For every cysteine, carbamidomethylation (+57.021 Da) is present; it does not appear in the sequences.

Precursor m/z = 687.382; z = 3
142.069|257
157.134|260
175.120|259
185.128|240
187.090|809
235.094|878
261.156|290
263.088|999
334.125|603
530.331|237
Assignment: MMAIVAPEKLDAFLAVVNK - 0.60; else none of these - 0.40
Fragment assignments: 157.134 = int AI-CO | 185.128 = int AI | 235.094 = a2 | 261.156 = y2 | 263.088 = b2 | 334.125 = b3 | 530.331 = y5

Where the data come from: The biological material was derived from Microbacterium sp. The proteins underwent trypsin digestion. The measurements were made on Q Exactive HF.